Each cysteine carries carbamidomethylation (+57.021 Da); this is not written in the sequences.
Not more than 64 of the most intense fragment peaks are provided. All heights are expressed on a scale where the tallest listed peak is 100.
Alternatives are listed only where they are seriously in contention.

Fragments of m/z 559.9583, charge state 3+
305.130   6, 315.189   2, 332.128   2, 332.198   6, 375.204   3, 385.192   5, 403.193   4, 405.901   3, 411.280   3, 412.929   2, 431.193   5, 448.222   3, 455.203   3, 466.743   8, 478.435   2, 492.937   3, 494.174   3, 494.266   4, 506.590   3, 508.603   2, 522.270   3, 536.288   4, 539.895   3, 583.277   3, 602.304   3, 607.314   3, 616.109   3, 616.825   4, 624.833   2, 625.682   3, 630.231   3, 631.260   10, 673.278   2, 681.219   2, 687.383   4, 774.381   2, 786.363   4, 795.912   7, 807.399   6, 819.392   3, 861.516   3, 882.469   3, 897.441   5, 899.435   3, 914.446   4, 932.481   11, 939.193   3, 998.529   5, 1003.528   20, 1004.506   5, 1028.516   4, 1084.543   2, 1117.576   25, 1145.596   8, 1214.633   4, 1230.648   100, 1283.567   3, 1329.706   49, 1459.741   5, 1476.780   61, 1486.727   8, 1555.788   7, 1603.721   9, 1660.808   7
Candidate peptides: {"SNFVLNAISREDQGK": "99%"}
Modified residues: none; Formula: C71H116N22O25; Calculated monoisotopic mass: 1676.8482 Da; Precursor mass error: +2.9 ppm; Bond coverage: 9 of 14; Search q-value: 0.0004; Observed mass: 1676.853 Da; Order not fixed by the main ion series: S9-D12, Q13-K15
Annotated peaks: b3-NH3 (332.128), y3 (332.198), b4-NH3 (431.193), b4 (448.222), y8^2 (466.743), b11-H2O^2 (607.314), y14^2 (795.912), y7 (819.392), y8 (932.481), y9 (1003.528), y10 (1117.576), b11-NH3 (1214.633), y11 (1230.648), y12 (1329.706), y13-NH3 (1459.741), y13 (1476.780)

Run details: Digestion: trypsin. The mass spectrometer was timsTOF Pro.